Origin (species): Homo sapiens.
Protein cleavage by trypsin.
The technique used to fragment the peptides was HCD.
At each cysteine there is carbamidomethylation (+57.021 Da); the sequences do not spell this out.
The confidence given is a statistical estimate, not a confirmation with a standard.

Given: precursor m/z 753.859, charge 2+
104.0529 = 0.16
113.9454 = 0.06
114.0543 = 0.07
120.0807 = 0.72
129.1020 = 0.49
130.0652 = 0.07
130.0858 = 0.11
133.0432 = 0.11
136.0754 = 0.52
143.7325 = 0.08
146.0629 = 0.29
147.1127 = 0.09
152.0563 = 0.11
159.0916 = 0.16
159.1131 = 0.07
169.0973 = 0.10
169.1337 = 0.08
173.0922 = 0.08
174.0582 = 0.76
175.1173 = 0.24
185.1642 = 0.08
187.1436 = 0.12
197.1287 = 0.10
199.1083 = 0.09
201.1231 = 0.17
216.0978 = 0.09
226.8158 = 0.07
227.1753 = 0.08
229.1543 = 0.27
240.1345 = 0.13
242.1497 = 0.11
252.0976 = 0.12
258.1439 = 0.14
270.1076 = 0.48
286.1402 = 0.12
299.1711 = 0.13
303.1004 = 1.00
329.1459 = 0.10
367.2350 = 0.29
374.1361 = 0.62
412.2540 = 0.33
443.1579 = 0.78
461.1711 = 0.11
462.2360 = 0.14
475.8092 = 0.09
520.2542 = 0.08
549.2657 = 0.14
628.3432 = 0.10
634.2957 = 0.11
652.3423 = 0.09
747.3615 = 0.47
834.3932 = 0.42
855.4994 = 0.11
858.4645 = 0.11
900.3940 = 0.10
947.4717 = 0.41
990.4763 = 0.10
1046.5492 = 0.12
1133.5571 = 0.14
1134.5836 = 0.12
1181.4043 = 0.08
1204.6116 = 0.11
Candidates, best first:
1. [+42.0106]-MEASVLSPTSWEK (confident, 99%)
Chemical formula: C66H103N15O23S | Monoisotopic mass: 1505.7072 Da
Peaks accounted for:
imm M 104.0529
y1-18 129.1020
y1-17 130.0858
a1 146.0629
y1 147.1127
imm W 159.0916
b1 174.0582
PT internal 199.1083
LS internal 201.1231
y2-18 258.1439
SPT internal 286.1402
b2 303.1004
b3 374.1361
b4-18 443.1579
b4 461.1711
y3 462.2360
y4 549.2657
y6 747.3615
y7 834.3932
y8 947.4717
y9 1046.5492
y11 1204.6116